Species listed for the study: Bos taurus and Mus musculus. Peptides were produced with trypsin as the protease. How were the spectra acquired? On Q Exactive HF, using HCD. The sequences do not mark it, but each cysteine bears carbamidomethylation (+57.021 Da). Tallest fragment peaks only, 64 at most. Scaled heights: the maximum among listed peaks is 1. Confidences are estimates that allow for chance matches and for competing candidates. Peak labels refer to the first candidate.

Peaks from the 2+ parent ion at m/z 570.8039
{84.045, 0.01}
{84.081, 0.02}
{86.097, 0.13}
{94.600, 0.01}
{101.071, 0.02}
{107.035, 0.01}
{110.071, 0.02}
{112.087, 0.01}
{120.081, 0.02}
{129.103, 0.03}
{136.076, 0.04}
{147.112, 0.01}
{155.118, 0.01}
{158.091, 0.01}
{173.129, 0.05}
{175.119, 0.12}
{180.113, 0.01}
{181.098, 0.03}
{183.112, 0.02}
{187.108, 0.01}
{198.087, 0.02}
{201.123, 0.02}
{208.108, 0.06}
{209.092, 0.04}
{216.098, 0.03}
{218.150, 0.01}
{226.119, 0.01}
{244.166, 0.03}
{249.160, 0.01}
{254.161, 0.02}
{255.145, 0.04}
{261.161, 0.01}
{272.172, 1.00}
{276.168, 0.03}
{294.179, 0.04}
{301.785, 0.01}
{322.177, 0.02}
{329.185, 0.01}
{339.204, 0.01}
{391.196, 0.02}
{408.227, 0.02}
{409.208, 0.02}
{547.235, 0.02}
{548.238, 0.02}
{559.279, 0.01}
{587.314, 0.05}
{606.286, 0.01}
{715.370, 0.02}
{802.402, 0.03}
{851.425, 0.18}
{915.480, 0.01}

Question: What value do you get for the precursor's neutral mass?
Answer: The m/z less the proton mass (1.00728), all multiplied by 2, is 1139.593 Da.

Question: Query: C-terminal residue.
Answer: Arginine, symbol R.

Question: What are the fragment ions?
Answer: 272.172 y(2), 851.425 b(8)-H2O, 86.097 Imm-L/I, 175.119 y(1), 208.108 b(2)-H2O, 587.314 y(5), 173.129 internal LS-CO, 255.145 y(2)-NH3, 209.092 b(2)-NH3, 802.402 y(7), 216.098 internal SQ, 409.208 b(4)-NH3, 254.161 y(2)-H2O, 201.123 internal LS, 322.177 b(3)-NH3, 715.370 y(6), 183.112 internal LS-H2O, 408.227 b(4)-H2O, 101.071 a(1), 198.087 internal SQ-H2O, 339.204 b(3), 158.091 y(1)-NH3, 226.119 b(2), 84.045 Imm-Q-NH3, 915.480 y(8), 112.087 Imm-R-NH3

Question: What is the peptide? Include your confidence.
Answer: QPLSQSIDPR 99%

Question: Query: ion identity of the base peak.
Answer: m/z 272.172: y(2), the last 2 residues (PR), charge 1+.

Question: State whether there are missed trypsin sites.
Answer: None present.

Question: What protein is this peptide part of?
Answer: Nuclear protein MDM1 (Mdm1, Q9D067, Mus musculus), residues 161 to 170.

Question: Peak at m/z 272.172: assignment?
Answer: m/z 272.172 is identified as y(2), representing the last 2 residues (PR), charge 1+.